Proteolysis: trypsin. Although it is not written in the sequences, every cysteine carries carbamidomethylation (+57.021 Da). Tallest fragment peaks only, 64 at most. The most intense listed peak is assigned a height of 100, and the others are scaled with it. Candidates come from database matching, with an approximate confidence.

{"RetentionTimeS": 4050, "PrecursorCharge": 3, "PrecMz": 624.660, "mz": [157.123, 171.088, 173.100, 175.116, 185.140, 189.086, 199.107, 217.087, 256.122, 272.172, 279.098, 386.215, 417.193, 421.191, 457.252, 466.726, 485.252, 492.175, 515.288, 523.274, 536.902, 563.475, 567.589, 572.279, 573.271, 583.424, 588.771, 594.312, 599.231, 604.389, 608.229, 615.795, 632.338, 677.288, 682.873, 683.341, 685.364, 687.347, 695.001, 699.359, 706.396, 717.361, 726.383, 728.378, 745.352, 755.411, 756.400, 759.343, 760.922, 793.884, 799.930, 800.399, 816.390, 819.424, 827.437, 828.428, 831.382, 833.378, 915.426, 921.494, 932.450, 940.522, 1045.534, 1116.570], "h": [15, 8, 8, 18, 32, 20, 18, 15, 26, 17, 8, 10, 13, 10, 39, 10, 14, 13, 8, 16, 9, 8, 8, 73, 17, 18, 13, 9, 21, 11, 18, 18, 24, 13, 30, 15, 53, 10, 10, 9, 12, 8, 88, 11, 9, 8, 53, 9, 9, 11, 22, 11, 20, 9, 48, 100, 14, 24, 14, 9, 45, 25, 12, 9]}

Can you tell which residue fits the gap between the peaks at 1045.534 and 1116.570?
The residue matching the gap of 71.036 is alanine (A), residue mass 71.037.

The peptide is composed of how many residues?
The peptide has 19 residues.

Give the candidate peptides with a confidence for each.
FGDTAANVGVLAALDANPR
Estimated probability: 99%

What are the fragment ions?
- y5, 572.28
- y7, 756.40
- y6, 685.36
- y8, 827.44
- b10, 932.45
- y4, 457.25
- y9, 940.52
- b9, 833.38
- y2, 272.17
- b10-NH3, 915.43
- b7, 677.29
- b11, 1045.53
- y3, 386.22
- b12, 1116.57